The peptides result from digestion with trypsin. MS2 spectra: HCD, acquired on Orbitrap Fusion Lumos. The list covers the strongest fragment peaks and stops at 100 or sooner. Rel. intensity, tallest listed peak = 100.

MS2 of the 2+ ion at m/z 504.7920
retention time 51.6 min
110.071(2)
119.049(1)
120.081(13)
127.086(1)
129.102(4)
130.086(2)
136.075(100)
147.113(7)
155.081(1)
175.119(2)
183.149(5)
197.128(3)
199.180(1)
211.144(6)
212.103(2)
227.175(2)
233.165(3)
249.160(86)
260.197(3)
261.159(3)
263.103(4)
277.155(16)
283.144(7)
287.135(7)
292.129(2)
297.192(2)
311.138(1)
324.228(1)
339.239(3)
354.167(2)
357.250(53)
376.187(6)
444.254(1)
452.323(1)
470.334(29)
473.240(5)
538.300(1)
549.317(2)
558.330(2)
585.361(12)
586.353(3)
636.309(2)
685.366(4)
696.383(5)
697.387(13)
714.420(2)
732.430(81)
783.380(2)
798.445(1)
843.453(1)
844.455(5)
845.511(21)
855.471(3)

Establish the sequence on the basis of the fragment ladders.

At charge 2+, a precursor m/z of 504.7920 gives a neutral mass of 1007.569 Da.

We read the y series from the C-terminus, starting from water plus a proton (19.018):
y1 147.113: +128.095 = K
y2 260.197: +113.084 = L/I
y3 357.250: +97.053 = P
y4 470.334: +113.084 = L/I
y5 585.361: +115.027 = D
y6 732.430: +147.069 = F
y7 845.511: +113.081 = L/I
Interval from the last y ion to the full peptide (MH+): 163.07 = Y

Peptide match YLFDLPLK; calc. mass 1007.569 Da. These steps cannot tell L from I.

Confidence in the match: firm, 99%
Explained peaks: 136.075 [immonium Y] | 249.160 [a2+] | 732.430 [y6+] | 357.250 [y3+] | 470.334 [y4+] | 845.511 [y7+] | 277.155 [b2+] | 120.081 [immonium F] | 585.361 [y5+] | 147.113 [y1+] | 211.144 [internal-LP] | 376.187 [internal-LFD] | 844.455 [b7-H2O+] | 473.240 [internal-FDLP] | 183.149 [internal-LP-CO] | 263.103 [internal-FD] | 129.102 [y1-H2O+] | 260.197 [y2+] | 339.239 [y3-H2O+] | 233.165 [internal-LF-CO] | 261.159 [internal-LF] | 130.086 [y1-NH3+] | 714.420 [y6-H2O+] | 324.228 [internal-LPL] | 452.323 [y4-H2O+]